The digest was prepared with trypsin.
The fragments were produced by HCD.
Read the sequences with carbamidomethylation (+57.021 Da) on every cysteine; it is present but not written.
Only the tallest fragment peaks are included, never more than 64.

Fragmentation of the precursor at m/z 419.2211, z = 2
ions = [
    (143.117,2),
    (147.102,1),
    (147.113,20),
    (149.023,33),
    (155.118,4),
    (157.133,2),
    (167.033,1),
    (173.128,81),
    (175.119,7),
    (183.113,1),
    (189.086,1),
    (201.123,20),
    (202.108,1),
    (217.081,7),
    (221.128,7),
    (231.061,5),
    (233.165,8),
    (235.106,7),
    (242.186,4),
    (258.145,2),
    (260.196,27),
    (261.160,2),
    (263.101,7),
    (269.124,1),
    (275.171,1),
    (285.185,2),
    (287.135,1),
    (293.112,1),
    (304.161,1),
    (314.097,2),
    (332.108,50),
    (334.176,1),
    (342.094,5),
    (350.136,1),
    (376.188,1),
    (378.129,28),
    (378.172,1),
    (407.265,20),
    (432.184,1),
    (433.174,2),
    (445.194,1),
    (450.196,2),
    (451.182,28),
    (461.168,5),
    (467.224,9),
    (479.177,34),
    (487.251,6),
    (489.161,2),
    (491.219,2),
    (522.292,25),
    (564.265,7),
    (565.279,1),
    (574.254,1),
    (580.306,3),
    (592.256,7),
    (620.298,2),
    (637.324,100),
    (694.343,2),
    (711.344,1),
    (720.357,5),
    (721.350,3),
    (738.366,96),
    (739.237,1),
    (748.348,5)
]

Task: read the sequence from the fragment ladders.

At charge 2+, a precursor m/z of 419.2211 gives a neutral mass of 836.428 Da.

y series | from C-terminus | start H2O + H+ (19.018):
y1 147.113: +128.095 = K
y2 260.196: +113.083 = L/I
y3 407.265: +147.069 = F
y4 522.292: +115.027 = D
y5 637.324: +115.032 = D
y6 738.366: +101.042 = T
Intact peptide (MH+) less the final y ion: 99.07 = V

For the matched peptide, VTDDFIK, the calculated mass is 836.428 Da. Caveat: nothing in these steps tells L from I.

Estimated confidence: 99%
Annotation: 147.113 y1+, 173.128 a2+, 183.113 b2-H2O+, 189.086 internal TD-CO, 201.123 b2+, 217.081 internal TD, 231.061 internal DD, 233.165 internal FI-CO, 235.106 internal DF-CO, 242.186 y2-H2O+, 260.196 y2+, 261.160 internal FI, 263.101 internal DF, 314.097 internal TDD-H2O, 332.108 internal TDD, 376.188 internal DFI, 378.129 internal DDF, 407.265 y3+, 479.177 internal TDDF, 522.292 y4+, 620.298 y5-NH3+, 637.324 y5+, 720.357 y6-H2O+, 738.366 y6+